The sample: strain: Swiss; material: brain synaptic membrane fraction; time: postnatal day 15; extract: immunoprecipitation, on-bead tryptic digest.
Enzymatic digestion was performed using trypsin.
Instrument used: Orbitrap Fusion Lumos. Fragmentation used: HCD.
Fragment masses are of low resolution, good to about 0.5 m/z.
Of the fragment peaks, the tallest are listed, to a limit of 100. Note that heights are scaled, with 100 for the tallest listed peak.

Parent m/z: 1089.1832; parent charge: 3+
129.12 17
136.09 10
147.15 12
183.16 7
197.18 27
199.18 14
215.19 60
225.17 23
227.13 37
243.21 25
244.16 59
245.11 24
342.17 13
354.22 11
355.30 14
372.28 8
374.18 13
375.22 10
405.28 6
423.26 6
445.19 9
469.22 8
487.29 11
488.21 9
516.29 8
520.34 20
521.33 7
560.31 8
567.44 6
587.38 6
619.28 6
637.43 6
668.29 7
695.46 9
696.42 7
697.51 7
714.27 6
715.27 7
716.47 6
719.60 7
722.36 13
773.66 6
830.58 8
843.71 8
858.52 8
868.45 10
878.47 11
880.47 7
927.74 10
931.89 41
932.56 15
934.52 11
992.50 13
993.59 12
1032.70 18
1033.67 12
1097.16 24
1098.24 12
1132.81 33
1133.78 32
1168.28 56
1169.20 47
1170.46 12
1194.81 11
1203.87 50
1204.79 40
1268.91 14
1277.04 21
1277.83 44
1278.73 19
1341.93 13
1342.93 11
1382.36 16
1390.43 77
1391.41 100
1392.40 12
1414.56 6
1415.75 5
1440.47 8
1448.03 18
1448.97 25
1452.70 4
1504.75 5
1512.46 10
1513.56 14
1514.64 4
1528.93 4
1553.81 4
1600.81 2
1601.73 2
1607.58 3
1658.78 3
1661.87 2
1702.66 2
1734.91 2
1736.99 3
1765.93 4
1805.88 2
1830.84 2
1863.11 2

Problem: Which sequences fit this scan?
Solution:
* ELEDPEFAAAETLDRTGSVLENGVSDFEPK - very high

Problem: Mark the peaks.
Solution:
1390.43: y26^2
215.19: a2
244.16: y2
1168.28: y22^2
1203.87: y23^2
227.13: y2-NH3
1132.81: y21^2
243.21: b2
1097.16: y20^2
225.17: b2-H2O
1277.04: y24^2
520.34: y4
1032.70: y19^2
1448.03: y27^2
129.12: y1-H2O
355.30: y3-H2O
1341.93: y25^2
992.50: y9
722.36: y6
147.15: y1
487.29: b4
878.47: y8
1194.81: b22^2 or y23-H2O^2
354.22: b3-H2O
1512.46: y28^2
695.46: b6-H2O
469.22: b4-H2O
372.28: b3
521.33: y4 M+1
1734.91: y16

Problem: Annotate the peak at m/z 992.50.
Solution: Ion: y9. m/z: 992.50. Corresponds to the last 9 residues (NGVSDFEPK), charge 1+.

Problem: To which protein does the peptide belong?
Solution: Spermatogenesis-associated serine-rich protein 2 (Spats2, Q8K1N4), residues 159 to 188.

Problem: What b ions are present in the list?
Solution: b2, b3 and b4.

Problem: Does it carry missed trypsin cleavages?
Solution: The number of missed sites is 1: after R15.